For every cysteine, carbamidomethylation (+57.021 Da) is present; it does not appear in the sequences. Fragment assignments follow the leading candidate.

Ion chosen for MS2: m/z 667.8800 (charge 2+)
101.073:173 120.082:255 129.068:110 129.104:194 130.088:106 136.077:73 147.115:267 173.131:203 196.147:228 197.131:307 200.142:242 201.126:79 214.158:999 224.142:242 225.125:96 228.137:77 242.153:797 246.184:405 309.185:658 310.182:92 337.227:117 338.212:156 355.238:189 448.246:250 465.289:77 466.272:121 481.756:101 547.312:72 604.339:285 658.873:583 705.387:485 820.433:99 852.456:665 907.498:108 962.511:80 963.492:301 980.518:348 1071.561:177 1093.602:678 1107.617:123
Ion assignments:
m/z 147.115: y1 +K
m/z 246.184: y2 +V
m/z 448.246: y4 +SD
m/z 547.312: y5 +V
m/z 604.339: y6 +G
m/z 705.387: y7 +T
m/z 852.456: y8 +F
m/z 980.518: y9 +Q
m/z 1093.602: y10 +I
m/z 242.153: b2 +QI
m/z 355.238: b3 +I
m/z 129.104: y1-H2O
m/z 130.088: y1-NH3
m/z 962.511: y9-H2O
m/z 963.492: y9-NH3
m/z 481.756: y9-H2O²⁺
m/z 224.142: b2-H2O
m/z 225.125: b2-NH3
m/z 337.227: b3-H2O
m/z 338.212: b3-NH3
m/z 465.289: b4-H2O
m/z 466.272: b4-NH3
m/z 1071.561: b10-H2O
m/z 101.073: a1
m/z 214.158: a2
m/z 658.873: p-H2O²⁺
m/z 120.082: immonium F
Suggested sequence: QIIQFTGVSDVK
ID confidence: 0.99
Alternatives: nothing close
Molecular formula: C60H99N15O19
Monoisotopic mass: 1333.7242 Da
Matched intensity: 77%
Backbone bonds with an ion: 9 of 11
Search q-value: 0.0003
Species: Carnobacterium maltaromaticum
Observed mass: 1333.745 Da
Residues whose order the peaks leave open: Q1-I2, S9-D10

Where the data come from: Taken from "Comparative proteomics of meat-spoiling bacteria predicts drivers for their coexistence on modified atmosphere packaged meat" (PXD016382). The sample: material: bacterial cells; medium: meat simulation medium; time: exponential growth phase. The protease here was trypsin. Acquisition details: instrument Q Exactive HF-X, fragmentation HCD.